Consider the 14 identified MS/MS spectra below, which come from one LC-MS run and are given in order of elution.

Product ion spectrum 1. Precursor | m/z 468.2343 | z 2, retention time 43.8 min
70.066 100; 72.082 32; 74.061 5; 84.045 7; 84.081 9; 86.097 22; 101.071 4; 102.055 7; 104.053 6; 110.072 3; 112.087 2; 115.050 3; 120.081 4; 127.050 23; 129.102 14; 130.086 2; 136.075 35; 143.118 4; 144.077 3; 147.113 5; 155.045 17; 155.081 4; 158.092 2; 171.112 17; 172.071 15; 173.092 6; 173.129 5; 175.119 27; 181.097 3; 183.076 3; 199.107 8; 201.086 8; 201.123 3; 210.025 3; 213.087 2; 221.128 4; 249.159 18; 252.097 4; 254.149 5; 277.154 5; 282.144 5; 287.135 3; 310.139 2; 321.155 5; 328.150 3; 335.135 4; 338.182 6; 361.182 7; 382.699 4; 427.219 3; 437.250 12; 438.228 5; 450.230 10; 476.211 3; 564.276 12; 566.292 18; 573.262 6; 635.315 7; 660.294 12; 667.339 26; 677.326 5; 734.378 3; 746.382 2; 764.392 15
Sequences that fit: {"GNPTEVYR": "high"}
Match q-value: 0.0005
Peak assignments:
70.066 100 <imm(P)>; 72.082 32 <imm(V)>; 74.061 5 <imm(T)>; 84.045 7 <imm(E-H2O)>; 84.081 9 <none>; 86.097 22 <none>; 101.071 4 <none>; 102.055 7 <imm(E)>; 104.053 6 <none>; 110.072 3 <none>; 112.087 2 <imm(R-NH3)>; 115.050 3 <none>; 120.081 4 <none>; 127.050 23 <none>; 129.102 14 <none>; 130.086 2 <none>; 136.075 35 <imm(Y)>; 143.118 4 <none>; 144.077 3 <a2>; 147.113 5 <none>; 155.045 17 <b2-NH3>; 155.081 4 <none>; 158.092 2 <y1-NH3>; 171.112 17 <int(PT-CO)>; 172.071 15 <b2>; 173.092 6 <none>; 173.129 5 <none>; 175.119 27 <y1>; 181.097 3 <int(PT-H2O)>; 183.076 3 <none>; 199.107 8 <int(PT)>; 201.086 8 <none>; 201.123 3 <none>; 210.025 3 <none>; 213.087 2 <none>; 221.128 4 <none>; 249.159 18 <none>; 252.097 4 <b3-NH3>; 254.149 5 <none>; 277.154 5 <none>; 282.144 5 <none>; 287.135 3 <none>; 310.139 2 <int(PTE-H2O)>; 321.155 5 <y2-NH3>; 328.150 3 <int(PTE)>; 335.135 4 <none>; 338.182 6 <y2>; 361.182 7 <none>; 382.699 4 <y6^2>; 427.219 3 <int(PTEV)>; 437.250 12 <y3>; 438.228 5 <none>; 450.230 10 <none>; 476.211 3 <none>; 564.276 12 <none>; 566.292 18 <y4>; 573.262 6 <none>; 635.315 7 <none>; 660.294 12 <none>; 667.339 26 <y5>; 677.326 5 <none>; 734.378 3 <none>; 746.382 2 <y6-H2O>; 764.392 15 <y6>
Probable co-eluting peptide: YLSPDADR [z=2] - 277.15 [b2] | 361.18 [y3] | 476.21 [y4] | 573.26 [y5] | 660.29 [y6]

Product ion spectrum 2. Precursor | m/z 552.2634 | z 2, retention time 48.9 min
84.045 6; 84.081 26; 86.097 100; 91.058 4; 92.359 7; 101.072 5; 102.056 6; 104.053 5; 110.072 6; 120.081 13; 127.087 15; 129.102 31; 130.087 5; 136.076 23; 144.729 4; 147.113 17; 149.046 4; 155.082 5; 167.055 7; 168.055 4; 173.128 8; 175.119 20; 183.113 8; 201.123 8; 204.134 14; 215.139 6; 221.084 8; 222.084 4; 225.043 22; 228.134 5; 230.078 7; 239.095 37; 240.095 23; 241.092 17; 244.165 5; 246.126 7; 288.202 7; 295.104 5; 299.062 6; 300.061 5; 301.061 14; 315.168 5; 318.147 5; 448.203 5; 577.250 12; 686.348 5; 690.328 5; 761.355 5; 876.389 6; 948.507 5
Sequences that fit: {"LNDAIEDEGK": "high"}
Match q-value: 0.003
Peak assignments:
84.045 6 <imm(E-H2O)>; 84.081 26 <imm(K-NH3)>; 86.097 100 <imm(L/I)>; 91.058 4 <none>; 92.359 7 <none>; 101.072 5 <none>; 102.056 6 <imm(E)>; 104.053 5 <none>; 110.072 6 <none>; 120.081 13 <none>; 127.087 15 <none>; 129.102 31 <y1-H2O>; 130.087 5 <y1-NH3>; 136.076 23 <none>; 144.729 4 <none>; 147.113 17 <y1>; 149.046 4 <none>; 155.082 5 <none>; 167.055 7 <none>; 168.055 4 <none>; 173.128 8 <none>; 175.119 20 <none>; 183.113 8 <none>; 201.123 8 <none>; 204.134 14 <y2>; 215.139 6 <none>; 221.084 8 <none>; 222.084 4 <none>; 225.043 22 <none>; 228.134 5 <b2>; 230.078 7 <none>; 239.095 37 <none>; 240.095 23 <none>; 241.092 17 <none>; 244.165 5 <none>; 246.126 7 <none>; 288.202 7 <none>; 295.104 5 <none>; 299.062 6 <none>; 300.061 5 <none>; 301.061 14 <none>; 315.168 5 <a3>; 318.147 5 <none>; 448.203 5 <y4>; 577.250 12 <y5>; 686.348 5 <none>; 690.328 5 <y6>; 761.355 5 <y7>; 876.389 6 <y8>; 948.507 5 <none>

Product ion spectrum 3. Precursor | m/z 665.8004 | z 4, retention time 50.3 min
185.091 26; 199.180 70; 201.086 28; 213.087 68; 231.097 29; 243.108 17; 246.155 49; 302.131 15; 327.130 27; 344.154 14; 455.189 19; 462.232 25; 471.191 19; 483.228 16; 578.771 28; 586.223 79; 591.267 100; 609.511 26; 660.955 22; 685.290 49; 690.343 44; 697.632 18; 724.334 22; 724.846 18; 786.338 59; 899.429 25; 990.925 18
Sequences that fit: {"LLPDNQSSNDEGPHSNQHVESEAR": "fairly high"}
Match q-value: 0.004 | Organism: Glycine max
Peak assignments:
185.091 26 <none>; 199.180 70 <a2>; 201.086 28 <none>; 213.087 68 <none>; 231.097 29 <none>; 243.108 17 <none>; 246.155 49 <y2>; 302.131 15 <none>; 327.130 27 <int(PDN)>; 344.154 14 <none>; 455.189 19 <int(PDNQ)>; 462.232 25 <y4>; 471.191 19 <none>; 483.228 16 <y13^3>; 578.771 28 <y10^2>; 586.223 79 <none>; 591.267 100 <none>; 609.511 26 <none>; 660.955 22 <none>; 685.290 49 <none>; 690.343 44 <y6>; 697.632 18 <none>; 724.334 22 <y13^2>; 724.846 18 <none>; 786.338 59 <none>; 899.429 25 <none>; 990.925 18 <none>

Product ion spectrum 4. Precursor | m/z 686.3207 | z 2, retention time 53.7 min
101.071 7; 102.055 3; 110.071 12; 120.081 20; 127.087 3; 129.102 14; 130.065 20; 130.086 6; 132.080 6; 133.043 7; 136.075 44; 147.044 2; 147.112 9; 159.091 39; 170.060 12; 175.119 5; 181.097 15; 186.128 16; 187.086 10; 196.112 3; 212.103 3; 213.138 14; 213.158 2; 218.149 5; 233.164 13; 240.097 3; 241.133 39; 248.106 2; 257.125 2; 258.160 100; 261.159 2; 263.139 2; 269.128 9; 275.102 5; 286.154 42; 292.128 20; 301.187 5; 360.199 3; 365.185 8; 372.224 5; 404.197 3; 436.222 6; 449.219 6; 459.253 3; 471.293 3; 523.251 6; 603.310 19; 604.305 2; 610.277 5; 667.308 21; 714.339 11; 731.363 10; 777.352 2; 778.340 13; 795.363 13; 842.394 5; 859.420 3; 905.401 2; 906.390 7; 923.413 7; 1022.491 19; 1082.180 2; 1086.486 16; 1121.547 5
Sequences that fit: {"WVYQQGSSAM(+15.99)AK": "high"}
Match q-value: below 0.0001
Peak assignments:
101.071 7 <imm(Q)>; 102.055 3 <none>; 110.071 12 <none>; 120.081 20 <none>; 127.087 3 <none>; 129.102 14 <y1-H2O>; 130.065 20 <none>; 130.086 6 <y1-NH3>; 132.080 6 <none>; 133.043 7 <none>; 136.075 44 <imm(Y)>; 147.044 2 <none>; 147.112 9 <y1>; 159.091 39 <imm(W)>; 170.060 12 <none>; 175.119 5 <none>; 181.097 15 <none>; 186.128 16 <none>; 187.086 10 <none>; 196.112 3 <none>; 212.103 3 <none>; 213.138 14 <none>; 213.158 2 <none>; 218.149 5 <y2>; 233.164 13 <none>; 240.097 3 <none>; 241.133 39 <none>; 248.106 2 <none>; 257.125 2 <int(QQ)>; 258.160 100 <a2>; 261.159 2 <none>; 263.139 2 <int(VY)>; 269.128 9 <none>; 275.102 5 <none>; 286.154 42 <b2>; 292.128 20 <int(YQ)>; 301.187 5 <y3-CH4SO>; 360.199 3 <none>; 365.185 8 <y3>; 372.224 5 <y4-CH4SO>; 404.197 3 <none>; 436.222 6 <y4>; 449.219 6 <b3>; 459.253 3 <y5-CH4SO>; 471.293 3 <none>; 523.251 6 <y5>; 603.310 19 <y7-CH4SO>; 604.305 2 <none>; 610.277 5 <y6>; 667.308 21 <y7>; 714.339 11 <none>; 731.363 10 <y8-CH4SO>; 777.352 2 <y8-H2O>; 778.340 13 <y8-NH3>; 795.363 13 <y8>; 842.394 5 <none>; 859.420 3 <y9-CH4SO>; 905.401 2 <y9-H2O>; 906.390 7 <y9-NH3>; 923.413 7 <y9>; 1022.491 19 <y10-CH4SO>; 1082.180 2 <none>; 1086.486 16 <y10>; 1121.547 5 <none>

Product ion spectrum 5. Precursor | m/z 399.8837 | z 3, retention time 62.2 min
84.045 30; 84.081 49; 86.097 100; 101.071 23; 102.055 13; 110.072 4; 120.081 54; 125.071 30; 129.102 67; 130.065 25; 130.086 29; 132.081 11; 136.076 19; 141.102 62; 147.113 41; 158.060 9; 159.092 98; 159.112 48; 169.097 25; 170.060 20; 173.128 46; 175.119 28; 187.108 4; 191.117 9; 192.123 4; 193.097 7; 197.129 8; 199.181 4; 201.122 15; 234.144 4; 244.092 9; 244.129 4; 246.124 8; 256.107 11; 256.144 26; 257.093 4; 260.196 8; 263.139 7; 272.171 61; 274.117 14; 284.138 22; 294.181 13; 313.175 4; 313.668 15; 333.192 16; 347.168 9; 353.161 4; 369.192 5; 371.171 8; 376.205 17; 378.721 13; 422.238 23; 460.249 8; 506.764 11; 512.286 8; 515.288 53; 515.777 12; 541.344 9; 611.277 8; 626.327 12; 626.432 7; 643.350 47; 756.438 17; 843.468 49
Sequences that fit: {"APWSIQDKPR": "high"}
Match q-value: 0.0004
Peak assignments:
84.045 30 <imm(Q-NH3)>; 84.081 49 <imm(K-NH3)>; 86.097 100 <imm(L/I)>; 101.071 23 <imm(Q)>; 102.055 13 <none>; 110.072 4 <none>; 120.081 54 <none>; 125.071 30 <none>; 129.102 67 <none>; 130.065 25 <none>; 130.086 29 <none>; 132.081 11 <none>; 136.076 19 <none>; 141.102 62 <a2>; 147.113 41 <none>; 158.060 9 <none>; 159.092 98 <imm(W)>; 159.112 48 <none>; 169.097 25 <b2>; 170.060 20 <none>; 173.128 46 <int(SI-CO)>; 175.119 28 <y1>; 187.108 4 <none>; 191.117 9 <none>; 192.123 4 <y3-NH3^2>; 193.097 7 <none>; 197.129 8 <none>; 199.181 4 <none>; 201.122 15 <int(SI)>; 234.144 4 <none>; 244.092 9 <int(QD)>; 244.129 4 <int(DK)>; 246.124 8 <int(WS-CO)>; 256.107 11 <int(WS-H2O)>; 256.144 26 <int(PW-CO)>; 257.093 4 <none>; 260.196 8 <none>; 263.139 7 <none>; 272.171 61 <y2>; 274.117 14 <int(WS)>; 284.138 22 <int(PW)>; 294.181 13 <none>; 313.175 4 <y5-H2O^2>; 313.668 15 <y5-NH3^2>; 333.192 16 <none>; 347.168 9 <none>; 353.161 4 <int(PWS-H2O)>; 369.192 5 <none>; 371.171 8 <int(PWS)>; 376.205 17 <y9^3>; 378.721 13 <y6^2>; 422.238 23 <y7^2>; 460.249 8 <none>; 506.764 11 <y8-NH3^2>; 512.286 8 <none>; 515.288 53 <y4>; 515.777 12 <none>; 541.344 9 <none>; 611.277 8 <none>; 626.327 12 <y5-NH3>; 626.432 7 <none>; 643.350 47 <y5>; 756.438 17 <y6>; 843.468 49 <y7>

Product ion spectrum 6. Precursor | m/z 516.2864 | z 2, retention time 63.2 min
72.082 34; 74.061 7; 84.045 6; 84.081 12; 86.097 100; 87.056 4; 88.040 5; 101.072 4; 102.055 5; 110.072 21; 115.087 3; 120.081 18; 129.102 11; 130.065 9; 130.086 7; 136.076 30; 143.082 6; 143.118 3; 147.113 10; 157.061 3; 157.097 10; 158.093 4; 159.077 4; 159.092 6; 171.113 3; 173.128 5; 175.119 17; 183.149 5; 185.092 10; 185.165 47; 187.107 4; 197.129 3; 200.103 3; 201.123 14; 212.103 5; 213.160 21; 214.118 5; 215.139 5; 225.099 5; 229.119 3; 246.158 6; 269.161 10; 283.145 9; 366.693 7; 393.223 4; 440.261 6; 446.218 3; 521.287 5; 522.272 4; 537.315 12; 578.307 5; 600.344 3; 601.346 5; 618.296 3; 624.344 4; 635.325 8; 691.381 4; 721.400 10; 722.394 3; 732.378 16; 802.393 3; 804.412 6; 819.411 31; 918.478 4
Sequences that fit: {"IVSPNQFAR": "high"}
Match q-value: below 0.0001 | Organism: Glycine max
Peak assignments:
72.082 34 <imm(V)>; 74.061 7 <none>; 84.045 6 <imm(Q-NH3)>; 84.081 12 <none>; 86.097 100 <imm(L/I)>; 87.056 4 <imm(N)>; 88.040 5 <none>; 101.072 4 <imm(Q)>; 102.055 5 <none>; 110.072 21 <none>; 115.087 3 <none>; 120.081 18 <imm(F)>; 129.102 11 <none>; 130.065 9 <none>; 130.086 7 <none>; 136.076 30 <none>; 143.082 6 <none>; 143.118 3 <none>; 147.113 10 <none>; 157.061 3 <none>; 157.097 10 <int(SP-CO)>; 158.093 4 <y1-NH3>; 159.077 4 <none>; 159.092 6 <none>; 171.113 3 <none>; 173.128 5 <none>; 175.119 17 <y1>; 183.149 5 <none>; 185.092 10 <int(SP)>; 185.165 47 <a2>; 187.107 4 <int(VS)>; 197.129 3 <none>; 200.103 3 <none>; 201.123 14 <none>; 212.103 5 <int(PN)>; 213.160 21 <b2>; 214.118 5 <none>; 215.139 5 <none>; 225.099 5 <none>; 229.119 3 <none>; 246.158 6 <y2>; 269.161 10 <none>; 283.145 9 <none>; 366.693 7 <y6^2>; 393.223 4 <y3>; 440.261 6 <none>; 446.218 3 <none>; 521.287 5 <y4>; 522.272 4 <none>; 537.315 12 <none>; 578.307 5 <none>; 600.344 3 <none>; 601.346 5 <none>; 618.296 3 <y5-NH3>; 624.344 4 <none>; 635.325 8 <y5>; 691.381 4 <none>; 721.400 10 <none>; 722.394 3 <none>; 732.378 16 <y6>; 802.393 3 <none>; 804.412 6 <none>; 819.411 31 <y7>; 918.478 4 <y8>

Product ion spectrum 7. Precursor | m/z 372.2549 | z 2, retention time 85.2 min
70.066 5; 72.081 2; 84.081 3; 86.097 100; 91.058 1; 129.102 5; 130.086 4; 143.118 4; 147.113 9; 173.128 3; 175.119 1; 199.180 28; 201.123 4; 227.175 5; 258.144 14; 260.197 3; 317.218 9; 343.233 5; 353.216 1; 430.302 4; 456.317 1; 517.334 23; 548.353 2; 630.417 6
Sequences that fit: {"LLSLGIK": "high"}
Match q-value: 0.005
Peak assignments:
70.066 5 <none>; 72.081 2 <none>; 84.081 3 <imm(K-NH3)>; 86.097 100 <imm(L/I)>; 91.058 1 <none>; 129.102 5 <y1-H2O>; 130.086 4 <y1-NH3>; 143.118 4 <none>; 147.113 9 <y1>; 173.128 3 <int(LS-CO)>; 175.119 1 <none>; 199.180 28 <a2>; 201.123 4 <int(LS)>; 227.175 5 <b2>; 258.144 14 <int(SLG)>; 260.197 3 <y2>; 317.218 9 <y3>; 343.233 5 <none>; 353.216 1 <none>; 430.302 4 <y4>; 456.317 1 <none>; 517.334 23 <y5>; 548.353 2 <none>; 630.417 6 <y6>

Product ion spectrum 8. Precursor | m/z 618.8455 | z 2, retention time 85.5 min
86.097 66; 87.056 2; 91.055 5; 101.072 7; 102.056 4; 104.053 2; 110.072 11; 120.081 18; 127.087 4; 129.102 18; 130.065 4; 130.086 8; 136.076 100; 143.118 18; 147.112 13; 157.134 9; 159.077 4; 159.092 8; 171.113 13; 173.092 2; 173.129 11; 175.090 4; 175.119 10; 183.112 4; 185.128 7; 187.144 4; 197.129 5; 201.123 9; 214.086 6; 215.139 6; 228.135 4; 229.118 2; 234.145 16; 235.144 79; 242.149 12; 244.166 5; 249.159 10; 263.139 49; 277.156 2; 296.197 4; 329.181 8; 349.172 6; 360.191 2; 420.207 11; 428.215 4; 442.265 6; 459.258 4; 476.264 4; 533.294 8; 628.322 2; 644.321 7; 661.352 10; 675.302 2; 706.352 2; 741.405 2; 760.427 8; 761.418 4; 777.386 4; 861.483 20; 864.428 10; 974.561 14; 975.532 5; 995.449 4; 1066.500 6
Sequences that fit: {"VYITVQLADSK": "high"}
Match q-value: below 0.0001
Peak assignments:
86.097 66 <imm(L/I)>; 87.056 2 <none>; 91.055 5 <none>; 101.072 7 <imm(Q)>; 102.056 4 <none>; 104.053 2 <none>; 110.072 11 <none>; 120.081 18 <none>; 127.087 4 <none>; 129.102 18 <y1-H2O>; 130.065 4 <none>; 130.086 8 <y1-NH3>; 136.076 100 <imm(Y)>; 143.118 18 <none>; 147.112 13 <y1>; 157.134 9 <int(LA-CO)>; 159.077 4 <none>; 159.092 8 <none>; 171.113 13 <none>; 173.092 2 <none>; 173.129 11 <int(TV-CO)>; 175.090 4 <none>; 175.119 10 <none>; 183.112 4 <int(TV-H2O)>; 185.128 7 <int(LA)>; 187.144 4 <int(IT-CO)>; 197.129 5 <int(IT-H2O)>; 201.123 9 <int(TV)>; 214.086 6 <none>; 215.139 6 <int(IT)>; 228.135 4 <int(VQ)>; 229.118 2 <none>; 234.145 16 <y2>; 235.144 79 <a2>; 242.149 12 <int(QL)>; 244.166 5 <none>; 249.159 10 <int(YI-CO)>; 263.139 49 <b2>; 277.156 2 <int(YI)>; 296.197 4 <none>; 329.181 8 <int(TVQ)>; 349.172 6 <y3>; 360.191 2 <none>; 420.207 11 <y4>; 428.215 4 <int(QLAD)>; 442.265 6 <int(ITVQ)>; 459.258 4 <b4-H2O>; 476.264 4 <none>; 533.294 8 <y5>; 628.322 2 <none>; 644.321 7 <y6-NH3>; 661.352 10 <y6>; 675.302 2 <none>; 706.352 2 <none>; 741.405 2 <none>; 760.427 8 <y7>; 761.418 4 <none>; 777.386 4 <none>; 861.483 20 <y8>; 864.428 10 <none>; 974.561 14 <y9>; 975.532 5 <none>; 995.449 4 <none>; 1066.500 6 <none>

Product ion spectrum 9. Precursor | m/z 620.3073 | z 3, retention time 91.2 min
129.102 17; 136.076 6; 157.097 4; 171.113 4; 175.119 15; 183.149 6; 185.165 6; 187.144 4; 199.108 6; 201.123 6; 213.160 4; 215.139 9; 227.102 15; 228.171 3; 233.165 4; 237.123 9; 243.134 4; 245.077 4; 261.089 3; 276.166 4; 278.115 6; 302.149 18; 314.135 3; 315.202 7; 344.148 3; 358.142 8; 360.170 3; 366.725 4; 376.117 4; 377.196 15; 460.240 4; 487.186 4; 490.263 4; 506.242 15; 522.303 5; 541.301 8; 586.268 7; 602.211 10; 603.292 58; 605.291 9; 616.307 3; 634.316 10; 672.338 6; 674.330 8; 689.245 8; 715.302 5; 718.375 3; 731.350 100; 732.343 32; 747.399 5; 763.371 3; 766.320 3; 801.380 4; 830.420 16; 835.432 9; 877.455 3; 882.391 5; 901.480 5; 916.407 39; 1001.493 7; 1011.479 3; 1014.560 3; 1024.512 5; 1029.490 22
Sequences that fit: {"KVSPEMEDLVGAPEMAR": "high"}
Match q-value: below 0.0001
Peak assignments:
129.102 17 <int(VG-CO)>; 136.076 6 <none>; 157.097 4 <int(VG)>; 171.113 4 <none>; 175.119 15 <y1>; 183.149 6 <none>; 185.165 6 <int(LV-CO)>; 187.144 4 <none>; 199.108 6 <int(PE-CO)>; 201.123 6 <none>; 213.160 4 <int(LV)>; 215.139 9 <none>; 227.102 15 <int(PE)>; 228.171 3 <b2>; 233.165 4 <none>; 237.123 9 <none>; 243.134 4 <none>; 245.077 4 <int(ED)>; 261.089 3 <int(EM)>; 276.166 4 <none>; 278.115 6 <none>; 302.149 18 <y5^2>; 314.135 3 <int(SPE)>; 315.202 7 <b3>; 344.148 3 <none>; 358.142 8 <int(PEM)>; 360.170 3 <y3-NH3>; 366.725 4 <none>; 376.117 4 <int(MED)>; 377.196 15 <y3>; 460.240 4 <none>; 487.186 4 <int(PEME)>; 490.263 4 <none>; 506.242 15 <y4>; 522.303 5 <none>; 541.301 8 <b5>; 586.268 7 <y5-NH3>; 602.211 10 <int(PEMED)>; 603.292 58 <y5>; 605.291 9 <none>; 616.307 3 <none>; 634.316 10 <none>; 672.338 6 <b6>; 674.330 8 <y6>; 689.245 8 <none>; 715.302 5 <int(PEMEDL)>; 718.375 3 <none>; 731.350 100 <y7>; 732.343 32 <none>; 747.399 5 <none>; 763.371 3 <none>; 766.320 3 <none>; 801.380 4 <b7>; 830.420 16 <y8>; 835.432 9 <none>; 877.455 3 <none>; 882.391 5 <none>; 901.480 5 <none>; 916.407 39 <b8>; 1001.493 7 <a9>; 1011.479 3 <b9-H2O>; 1014.560 3 <none>; 1024.512 5 <none>; 1029.490 22 <b9>

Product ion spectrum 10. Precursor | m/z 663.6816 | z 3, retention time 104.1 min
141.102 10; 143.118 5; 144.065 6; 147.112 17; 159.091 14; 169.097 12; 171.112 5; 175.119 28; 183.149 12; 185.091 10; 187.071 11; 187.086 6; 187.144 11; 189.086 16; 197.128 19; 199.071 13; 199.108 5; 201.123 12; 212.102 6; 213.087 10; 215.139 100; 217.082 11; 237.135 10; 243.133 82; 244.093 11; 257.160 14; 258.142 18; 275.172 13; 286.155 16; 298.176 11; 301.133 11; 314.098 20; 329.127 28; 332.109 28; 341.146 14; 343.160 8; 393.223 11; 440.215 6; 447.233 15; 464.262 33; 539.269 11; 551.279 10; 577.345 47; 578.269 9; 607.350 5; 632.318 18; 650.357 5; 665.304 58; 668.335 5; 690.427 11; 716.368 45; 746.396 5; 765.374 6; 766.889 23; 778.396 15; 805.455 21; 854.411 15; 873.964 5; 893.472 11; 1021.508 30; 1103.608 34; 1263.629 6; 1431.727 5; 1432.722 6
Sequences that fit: {"LELTTPAC(+57.02)PIKDVFEQK": "high"}
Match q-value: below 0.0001
Peak assignments:
141.102 10 <none>; 143.118 5 <none>; 144.065 6 <none>; 147.112 17 <y1>; 159.091 14 <none>; 169.097 12 <none>; 171.112 5 <none>; 175.119 28 <none>; 183.149 12 <none>; 185.091 10 <none>; 187.071 11 <none>; 187.086 6 <none>; 187.144 11 <none>; 189.086 16 <none>; 197.128 19 <none>; 199.071 13 <none>; 199.108 5 <none>; 201.123 12 <none>; 212.102 6 <none>; 213.087 10 <none>; 215.139 100 <a2>; 217.082 11 <none>; 237.135 10 <none>; 243.133 82 <b2>; 244.093 11 <none>; 257.160 14 <y2-H2O>; 258.142 18 <y2-NH3>; 275.172 13 <y2>; 286.155 16 <none>; 298.176 11 <none>; 301.133 11 <none>; 314.098 20 <none>; 329.127 28 <int(PAC(+57.02))>; 332.109 28 <none>; 341.146 14 <none>; 343.160 8 <none>; 393.223 11 <none>; 440.215 6 <none>; 447.233 15 <y7^2>; 464.262 33 <none>; 539.269 11 <none>; 551.279 10 <y4>; 577.345 47 <none>; 578.269 9 <none>; 607.350 5 <none>; 632.318 18 <y10^2>; 650.357 5 <y5>; 665.304 58 <none>; 668.335 5 <none>; 690.427 11 <none>; 716.368 45 <y12^2>; 746.396 5 <none>; 765.374 6 <y6>; 766.889 23 <y13^2>; 778.396 15 <none>; 805.455 21 <none>; 854.411 15 <none>; 873.964 5 <y15^2>; 893.472 11 <y7>; 1021.508 30 <none>; 1103.608 34 <y9>; 1263.629 6 <y10>; 1431.727 5 <y12>; 1432.722 6 <y12 iso1>

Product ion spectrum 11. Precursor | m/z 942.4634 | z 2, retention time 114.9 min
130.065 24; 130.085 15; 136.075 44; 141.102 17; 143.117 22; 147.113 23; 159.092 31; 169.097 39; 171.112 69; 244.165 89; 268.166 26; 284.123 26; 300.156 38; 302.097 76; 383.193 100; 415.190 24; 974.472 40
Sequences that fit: {"IGEDPAVDIWMADNLPK": "fairly high"}
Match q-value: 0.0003
Peak assignments:
130.065 24 <none>; 130.085 15 <y1-NH3>; 136.075 44 <none>; 141.102 17 <int(PA-CO)>; 143.117 22 <a2>; 147.113 23 <y1>; 159.092 31 <imm(W)>; 169.097 39 <int(PA)>; 171.112 69 <b2>; 244.165 89 <y2>; 268.166 26 <int(PAV)>; 284.123 26 <int(DPA)>; 300.156 38 <b3>; 302.097 76 <int(GED)>; 383.193 100 <int(DPAV)>; 415.190 24 <b4>; 974.472 40 <y8>

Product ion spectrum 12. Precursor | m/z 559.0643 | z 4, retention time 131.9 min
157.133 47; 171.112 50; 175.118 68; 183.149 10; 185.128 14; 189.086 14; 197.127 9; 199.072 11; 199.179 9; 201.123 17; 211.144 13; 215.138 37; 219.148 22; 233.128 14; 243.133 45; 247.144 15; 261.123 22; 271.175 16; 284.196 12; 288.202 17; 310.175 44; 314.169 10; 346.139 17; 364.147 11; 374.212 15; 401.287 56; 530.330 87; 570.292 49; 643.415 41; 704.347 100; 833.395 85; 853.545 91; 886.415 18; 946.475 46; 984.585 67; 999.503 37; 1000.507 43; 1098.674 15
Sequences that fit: {"IAGAHFFSPAHIMPLLEIIR": "fairly high"}
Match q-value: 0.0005
Peak assignments:
157.133 47 <a2>; 171.112 50 <none>; 175.118 68 <y1>; 183.149 10 <int(PL-CO)>; 185.128 14 <b2>; 189.086 14 <none>; 197.127 9 <none>; 199.072 11 <none>; 199.179 9 <none>; 201.123 17 <none>; 211.144 13 <int(PL)>; 215.138 37 <int(LE-CO)>; 219.148 22 <none>; 233.128 14 <none>; 243.133 45 <int(LE)>; 247.144 15 <none>; 261.123 22 <none>; 271.175 16 <y2-NH3>; 284.196 12 <none>; 288.202 17 <y2>; 310.175 44 <none>; 314.169 10 <none>; 346.139 17 <none>; 364.147 11 <none>; 374.212 15 <none>; 401.287 56 <y3>; 530.330 87 <y4>; 570.292 49 <none>; 643.415 41 <y5>; 704.347 100 <none>; 833.395 85 <none>; 853.545 91 <y7>; 886.415 18 <none>; 946.475 46 <none>; 984.585 67 <y8>; 999.503 37 <b10>; 1000.507 43 <b10 iso1>; 1098.674 15 <none>

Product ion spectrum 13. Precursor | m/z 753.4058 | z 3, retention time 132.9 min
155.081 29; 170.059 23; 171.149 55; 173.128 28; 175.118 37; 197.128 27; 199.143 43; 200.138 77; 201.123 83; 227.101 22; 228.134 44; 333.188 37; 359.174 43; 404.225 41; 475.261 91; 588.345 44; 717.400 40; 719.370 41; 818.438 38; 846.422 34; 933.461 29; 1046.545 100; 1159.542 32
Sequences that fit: {"VVLGFLNSLVGPESEELAAASR": "fairly high"}
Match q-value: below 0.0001
Peak assignments:
155.081 29 <int(GP)>; 170.059 23 <none>; 171.149 55 <a2>; 173.128 28 <int(SL-CO)>; 175.118 37 <y1>; 197.128 27 <none>; 199.143 43 <b2>; 200.138 77 <none>; 201.123 83 <int(SL)>; 227.101 22 <int(PE)>; 228.134 44 <none>; 333.188 37 <y3>; 359.174 43 <none>; 404.225 41 <y4>; 475.261 91 <y5>; 588.345 44 <y6>; 717.400 40 <none>; 719.370 41 <none>; 818.438 38 <none>; 846.422 34 <y8>; 933.461 29 <y9>; 1046.545 100 <none>; 1159.542 32 <y11>
Probable co-eluting peptide: NLMVDLVSTLENR [z=2] - 228.13 [b2] | 359.17 [b3] | 719.37 [y6] | 818.44 [y7] | 1046.55 [y9]

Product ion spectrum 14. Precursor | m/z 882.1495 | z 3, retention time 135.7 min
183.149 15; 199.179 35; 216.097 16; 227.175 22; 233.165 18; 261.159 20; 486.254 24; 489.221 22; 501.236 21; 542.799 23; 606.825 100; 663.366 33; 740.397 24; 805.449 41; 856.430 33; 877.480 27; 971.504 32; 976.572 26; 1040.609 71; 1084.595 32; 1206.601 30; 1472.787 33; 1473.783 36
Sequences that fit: {"IGHLGHLNELQLLGC(+57.02)LAGVEM(+15.99)ILK": "fairly high"}
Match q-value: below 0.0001
Peak assignments:
183.149 15 <none>; 199.179 35 <int(LL-CO)>; 216.097 16 <none>; 227.175 22 <int(LL)>; 233.165 18 <none>; 261.159 20 <none>; 486.254 24 <b9^2>; 489.221 22 <none>; 501.236 21 <none>; 542.799 23 <b10^2>; 606.825 100 <b11^2>; 663.366 33 <b12^2>; 740.397 24 <none>; 805.449 41 <y7>; 856.430 33 <none>; 877.480 27 <none>; 971.504 32 <b9>; 976.572 26 <none>; 1040.609 71 <none>; 1084.595 32 <b10>; 1206.601 30 <y11>; 1472.787 33 <none>; 1473.783 36 <none>

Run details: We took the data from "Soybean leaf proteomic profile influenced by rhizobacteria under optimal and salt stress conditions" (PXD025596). The sample was obtained from Glycine max. Sample details: material: leaf; setting: growth chamber, vermiculite; time: 28 days after planting. Digest: trypsin. Run on Q Exactive HF.